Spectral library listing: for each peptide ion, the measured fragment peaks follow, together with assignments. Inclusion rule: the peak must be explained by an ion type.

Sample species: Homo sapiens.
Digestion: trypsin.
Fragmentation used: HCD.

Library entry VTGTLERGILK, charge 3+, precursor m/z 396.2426
```text
129.102 = 54% = y1-H2O
130.086 = 43% = y1-NH3
131.081 = 10% = internal-TG-CO
147.113 = 67% = y1
159.076 = 13% = internal-TG
173.128 = 45% = a2
187.144 = 4% = y3^2+
201.123 = 22% = b2
242.187 = 4% = y2-H2O
260.123 = 7% = internal-TGT
260.197 = 25% = y2
414.771 = 9% = y7^2+
456.289 = 7% = y8-H2O^2+
465.291 = 14% = y8^2+
484.796 = 9% = y9-H2O^2+
493.802 = 82% = y9^2+
535.322 = 24% = y10-H2O^2+
544.326 = 100% = y10^2+
586.397 = 7% = y5
698.418 = 4% = y6-NH3
929.581 = 9% = y8
986.589 = 6% = y9
```
Probability: 99%